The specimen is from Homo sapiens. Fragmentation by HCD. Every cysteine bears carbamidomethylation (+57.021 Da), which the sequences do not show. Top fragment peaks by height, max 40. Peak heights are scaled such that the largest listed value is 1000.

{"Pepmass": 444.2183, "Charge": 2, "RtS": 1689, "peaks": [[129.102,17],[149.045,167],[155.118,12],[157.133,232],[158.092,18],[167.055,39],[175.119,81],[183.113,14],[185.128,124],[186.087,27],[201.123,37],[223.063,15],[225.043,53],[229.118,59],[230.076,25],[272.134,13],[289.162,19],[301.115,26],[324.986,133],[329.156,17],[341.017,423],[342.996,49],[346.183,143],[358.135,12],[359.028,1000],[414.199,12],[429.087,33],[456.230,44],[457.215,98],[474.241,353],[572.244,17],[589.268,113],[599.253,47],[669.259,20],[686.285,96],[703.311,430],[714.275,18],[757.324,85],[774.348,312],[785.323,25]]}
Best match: LANDQGNR, low or IANDQGNR, low
Neutral mass: 886.422 Da
Assigned peaks, assuming the first:
mz,ion
157.13,a2
158.09,y1-NH3
175.12,y1
185.13,b2
186.09,int. AN
230.08,int. ND
272.13,y2-NH3
289.16,y2
301.12,int. AND
329.16,y3-NH3
346.18,y3
358.14,int. NDQ
414.20,b4
456.23,y4-H2O
457.22,y4-NH3
474.24,y4
572.24,y5-NH3
589.27,y5
686.29,y6-NH3
703.31,y6
757.32,y7-NH3
774.35,y7